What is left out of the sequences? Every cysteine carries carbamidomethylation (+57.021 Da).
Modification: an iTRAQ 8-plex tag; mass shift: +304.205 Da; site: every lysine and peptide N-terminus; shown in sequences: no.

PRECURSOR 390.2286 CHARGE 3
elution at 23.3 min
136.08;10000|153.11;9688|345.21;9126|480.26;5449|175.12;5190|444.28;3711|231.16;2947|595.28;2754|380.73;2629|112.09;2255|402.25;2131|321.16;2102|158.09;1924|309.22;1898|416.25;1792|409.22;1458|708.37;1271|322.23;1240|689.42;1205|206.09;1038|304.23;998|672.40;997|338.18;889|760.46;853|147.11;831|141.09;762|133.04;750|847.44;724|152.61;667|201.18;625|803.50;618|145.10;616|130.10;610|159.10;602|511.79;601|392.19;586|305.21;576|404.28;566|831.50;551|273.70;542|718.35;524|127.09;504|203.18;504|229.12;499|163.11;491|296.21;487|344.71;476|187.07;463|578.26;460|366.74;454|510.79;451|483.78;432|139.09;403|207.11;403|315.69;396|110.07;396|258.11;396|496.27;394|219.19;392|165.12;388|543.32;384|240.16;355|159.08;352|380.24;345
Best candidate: RLDAAYR - 99%
Chemical formula: C44[13C]7H85N16[15N]O14; Monoisotopic mass: 1167.6667 Da; Intensity explained: 61%; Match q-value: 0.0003; Neutral mass: 1167.664 Da
Ions assigned: imm(R-NH3) at 112.09, imm(Y) at 136.08, y1-NH3 at 158.09, internal-DA-CO at 159.08, y1 at 175.12, internal-DA at 187.07, internal-LD at 229.12, b1 2+ at 231.16, cleaved tag at 305.21, y2-NH3 at 321.16, y2 at 338.18, b3 2+ at 345.21, b4 2+ at 380.73, y3-NH3 at 392.19, y3 at 409.22, b5 2+ at 416.25, y4 at 480.26, y5-NH3 at 578.26, y5 at 595.28, b3-NH3 at 672.40, b3 at 689.42, y6 at 708.37, b4 at 760.46, a5 at 803.50, b5 at 831.50

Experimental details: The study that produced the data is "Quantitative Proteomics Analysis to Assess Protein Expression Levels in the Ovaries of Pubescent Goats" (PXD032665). Source organism: Capra hircus. The sample: strain: Anhui white goat; material: ovary; itraq mix: prepubertal and pubertal ovaries. Protease for the digest: trypsin. The measurements were made on Q Exactive HF.